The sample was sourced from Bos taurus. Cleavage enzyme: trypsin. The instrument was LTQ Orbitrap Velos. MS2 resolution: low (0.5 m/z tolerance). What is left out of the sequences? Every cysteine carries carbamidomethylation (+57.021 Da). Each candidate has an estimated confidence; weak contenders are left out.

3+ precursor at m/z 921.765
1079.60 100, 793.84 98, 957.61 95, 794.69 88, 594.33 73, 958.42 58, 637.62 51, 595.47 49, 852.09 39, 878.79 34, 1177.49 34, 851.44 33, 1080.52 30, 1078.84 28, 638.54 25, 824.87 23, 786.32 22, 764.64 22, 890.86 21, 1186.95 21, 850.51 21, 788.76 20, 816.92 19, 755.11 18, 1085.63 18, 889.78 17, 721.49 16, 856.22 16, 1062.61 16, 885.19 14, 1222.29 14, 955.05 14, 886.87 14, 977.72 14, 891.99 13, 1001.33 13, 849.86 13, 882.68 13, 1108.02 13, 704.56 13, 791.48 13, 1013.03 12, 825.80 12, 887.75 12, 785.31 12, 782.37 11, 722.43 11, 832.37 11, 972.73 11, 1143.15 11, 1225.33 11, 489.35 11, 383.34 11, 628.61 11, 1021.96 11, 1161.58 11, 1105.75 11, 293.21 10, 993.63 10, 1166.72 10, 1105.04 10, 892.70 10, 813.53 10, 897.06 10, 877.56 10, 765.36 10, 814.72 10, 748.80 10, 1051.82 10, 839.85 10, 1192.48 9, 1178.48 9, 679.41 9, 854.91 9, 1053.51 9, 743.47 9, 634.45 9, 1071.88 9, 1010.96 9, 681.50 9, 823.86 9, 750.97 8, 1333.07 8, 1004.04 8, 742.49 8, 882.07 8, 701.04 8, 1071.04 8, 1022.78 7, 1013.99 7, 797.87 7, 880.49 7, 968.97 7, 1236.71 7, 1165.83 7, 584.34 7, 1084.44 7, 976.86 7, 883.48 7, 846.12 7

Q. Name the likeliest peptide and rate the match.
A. YEVSKNEPDDSPEPAERPEPPQPR
Assignment confidence: 0.99
Runners-up: none close

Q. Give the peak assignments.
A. 594.33: y5, 1105.75: y9, 637.62: y11++, 793.84: y14++, 851.44: y15++, 957.61: y17++, 1021.96: y18++, 1143.15: y20++, 1186.95: y21++, 293.21: b2, 721.49: b6, 850.51: b7, 1062.61: b9, 1177.49: b10, 681.50: b12++, 972.73: b17++, 1085.63: b19++, 832.37: b7-H2O, 1178.48: b10 iso1

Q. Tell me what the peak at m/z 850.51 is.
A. The m/z 850.51 peak is b7, meaning the first 7 residues (YEVSKNE), charge 1+.

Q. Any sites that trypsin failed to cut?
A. The number of missed sites is 1: after K5.

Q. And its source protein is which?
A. Protein disulfide-isomerase TMX3 (TMX3, A0AAF6DLF6), residues 417 to 440.